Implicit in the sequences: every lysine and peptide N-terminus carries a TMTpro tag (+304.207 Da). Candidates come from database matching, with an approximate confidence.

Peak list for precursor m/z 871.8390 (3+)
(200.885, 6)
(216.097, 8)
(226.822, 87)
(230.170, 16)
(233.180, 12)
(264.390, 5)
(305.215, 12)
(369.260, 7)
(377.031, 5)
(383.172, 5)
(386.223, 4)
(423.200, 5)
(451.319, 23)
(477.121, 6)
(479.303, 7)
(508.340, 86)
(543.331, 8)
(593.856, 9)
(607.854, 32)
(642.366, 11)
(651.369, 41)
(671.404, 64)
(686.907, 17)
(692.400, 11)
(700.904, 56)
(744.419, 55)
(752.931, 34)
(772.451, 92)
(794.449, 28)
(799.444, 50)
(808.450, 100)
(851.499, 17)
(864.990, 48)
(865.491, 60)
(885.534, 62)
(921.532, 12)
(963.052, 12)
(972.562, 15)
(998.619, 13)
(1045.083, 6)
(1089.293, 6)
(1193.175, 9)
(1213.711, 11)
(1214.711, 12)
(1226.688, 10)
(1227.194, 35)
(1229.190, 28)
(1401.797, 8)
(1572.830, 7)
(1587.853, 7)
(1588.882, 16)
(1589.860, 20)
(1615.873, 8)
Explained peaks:
ion	m/z
int SQ	216.097
tag ion	305.215
b1++	369.260
y1	451.319
b3++	479.303
y2	508.340
b4++	543.331
b5++	607.854
b6-H2O++	642.366
b6++	651.369
y3	671.404
b7++	700.904
b8++	744.419
y4	772.451
b9-H2O++	799.444
b9++	808.450
b10++	864.990
b10++ isotope	865.491
y5	885.534
b11++	921.532
b12-H2O++	963.052
y6	998.619
b13-NH3++	1045.083
y8	1213.711
b5	1214.711
Candidates:
1. KYGQESVSQIITYGK | confident, 99%
Error: -1.7 ppm
Share of listed intensity explained: 67%
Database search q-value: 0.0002
Protein: DNA polymerase III subunit alpha (dnaE, Q6MLD4)
Residues the ladder does not order: Y2-G3

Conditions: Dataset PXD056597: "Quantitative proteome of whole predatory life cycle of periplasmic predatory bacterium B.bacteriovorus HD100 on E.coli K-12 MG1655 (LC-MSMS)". The origin of the sample is Bdellovibrio bacteriovorus HD100. Sample conditions: strain: HD100 and K-12 MG1655; material: cell pellet; genotype: wild type; medium: Ca/HEPES buffer. Protease used: trypsin. Spectrometer: Orbitrap Fusion Lumos.